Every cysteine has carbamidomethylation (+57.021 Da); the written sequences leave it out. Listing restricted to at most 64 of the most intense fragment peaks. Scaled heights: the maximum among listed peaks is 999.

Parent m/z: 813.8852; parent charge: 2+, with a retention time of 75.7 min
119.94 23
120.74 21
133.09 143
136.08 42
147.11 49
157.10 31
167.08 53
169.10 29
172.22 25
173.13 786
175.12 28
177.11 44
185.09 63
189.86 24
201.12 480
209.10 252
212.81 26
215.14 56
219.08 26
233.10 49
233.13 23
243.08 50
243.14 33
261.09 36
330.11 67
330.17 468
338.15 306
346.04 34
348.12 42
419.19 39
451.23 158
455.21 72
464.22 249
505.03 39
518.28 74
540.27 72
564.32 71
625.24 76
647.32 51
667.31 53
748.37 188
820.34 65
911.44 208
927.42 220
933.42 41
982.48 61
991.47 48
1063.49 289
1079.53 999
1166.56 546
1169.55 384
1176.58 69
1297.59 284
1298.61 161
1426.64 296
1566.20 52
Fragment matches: 147.11 (y1), 518.28 (y4), 647.32 (y5), 748.37 (y6), 911.44 (y7), 1079.53 (y9), 540.27 (y9(2+)), 1166.56 (y10), 1426.64 (y12), 201.12 (b2), 330.17 (b3), 173.13 (a2), 157.10 (internal-SP-CO), 167.08 (internal-SP-H2O), 169.10 (internal-PA), 185.09 (internal-SP), 215.14 (internal-EL-CO), 219.08 (internal-MS), 233.10 (internal-EM-CO), 243.08 (internal-EM-H2O), 243.14 (internal-EL), 261.09 (internal-EM), 330.11 (internal-EMS-H2O), 348.12 (internal-EMS), 419.19 (internal-SPAY), 136.08 (imm(Y))
Shortlist:
* TVEMSPAYTEEELK (0.99)
Modified residues: none
Elemental formula: C70H111N15O27S
Calculated monoisotopic mass: 1625.7495 Da
Precursor mass error: +3.9 ppm
Explained intensity: 59%
Backbone bonds with an ion: 9 of 13
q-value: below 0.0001
Protein: Nucleobindin-1 (Nucb1, Q02819)
Residues: 334-347
Taxon: Mus musculus
Precursor neutral mass: 1625.756 Da

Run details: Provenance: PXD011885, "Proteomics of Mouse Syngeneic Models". The material is from Mus musculus. Recorded for this sample: strain: EL4; tumor type: T cell lymphoma; extract: membrane-enriched fraction. The digesting enzyme was trypsin. The measurements used Q Exactive as the mass spectrometer and HCD for fragmentation.